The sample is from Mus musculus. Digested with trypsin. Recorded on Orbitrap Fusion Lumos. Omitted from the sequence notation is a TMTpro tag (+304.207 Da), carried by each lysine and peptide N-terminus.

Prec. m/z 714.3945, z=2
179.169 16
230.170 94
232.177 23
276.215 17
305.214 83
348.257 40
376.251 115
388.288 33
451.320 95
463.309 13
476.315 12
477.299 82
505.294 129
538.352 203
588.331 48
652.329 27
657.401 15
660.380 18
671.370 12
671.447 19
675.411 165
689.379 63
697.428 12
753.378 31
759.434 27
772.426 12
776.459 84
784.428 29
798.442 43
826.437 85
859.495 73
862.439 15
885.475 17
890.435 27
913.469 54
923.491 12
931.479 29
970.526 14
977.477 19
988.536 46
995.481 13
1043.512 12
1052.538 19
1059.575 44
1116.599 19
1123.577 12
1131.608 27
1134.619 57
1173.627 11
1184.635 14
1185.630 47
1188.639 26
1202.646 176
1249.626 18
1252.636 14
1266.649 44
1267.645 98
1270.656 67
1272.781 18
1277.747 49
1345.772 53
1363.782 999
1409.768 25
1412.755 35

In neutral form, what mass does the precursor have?
Using (m/z − 1.00728) × 2, the mass is 1426.774 Da.

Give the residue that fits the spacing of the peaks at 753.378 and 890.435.
Gap: 137.057 | Match: histidine (H) | Residue mass: 137.059

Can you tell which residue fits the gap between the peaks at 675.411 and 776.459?
The spacing comes out at 101.048. That corresponds to threonine (T), residue mass 101.048.

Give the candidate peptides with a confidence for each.
* AEM(+15.99)THSK - 99%

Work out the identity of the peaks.
305.214,whole tag
348.257,a1
376.251,b1
451.320,y1
477.299,a2
505.294,b2
538.352,y2
588.331,b3-CH4SO
652.329,b3
657.401,y3-H2O
675.411,y3
689.379,b4-CH4SO
753.378,b4
759.434,y4-NH3
776.459,y4
826.437,b5-CH4SO
859.495,y5-CH4SO
862.439,a5
890.435,b5
913.469,b6-CH4SO
923.491,y5
977.477,b6
988.536,y6-CH4SO
1052.538,y6

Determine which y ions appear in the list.
y1, y2, y3, y4, y5 and y6.

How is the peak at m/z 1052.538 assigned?
The signal at m/z 1052.538 is annotated y6: the last 6 residues (EMTHSK), charge 1+.